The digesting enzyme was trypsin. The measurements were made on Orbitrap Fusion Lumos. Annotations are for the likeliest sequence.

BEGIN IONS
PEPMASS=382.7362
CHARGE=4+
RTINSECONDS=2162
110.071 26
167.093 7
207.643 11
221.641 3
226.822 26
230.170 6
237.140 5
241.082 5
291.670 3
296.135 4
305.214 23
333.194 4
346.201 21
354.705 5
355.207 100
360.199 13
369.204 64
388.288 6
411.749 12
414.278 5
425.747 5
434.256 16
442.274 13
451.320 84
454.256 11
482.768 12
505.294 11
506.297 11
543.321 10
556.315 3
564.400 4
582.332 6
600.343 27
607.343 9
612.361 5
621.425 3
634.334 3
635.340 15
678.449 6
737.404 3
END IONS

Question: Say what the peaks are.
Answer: 110.071 -> imm H, 221.641 -> b(1)++, 291.670 -> b(3)-H2O++, 296.135 -> internal TGH, 305.214 -> whole tag, 360.199 -> b(4)-H2O++, 369.204 -> b(4)++, 414.278 -> a(1), 425.747 -> b(5)++, 442.274 -> b(1), 451.320 -> y(1), 454.256 -> b(6)++, 482.768 -> b(7)++, 543.321 -> b(2), 564.400 -> y(2), 582.332 -> b(3)-H2O, 600.343 -> b(3), 621.425 -> y(3), 678.449 -> y(4), 737.404 -> b(4)

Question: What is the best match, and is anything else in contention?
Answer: (+304.21)-HTGHIGGIK(+304.21)
Certainty: 99%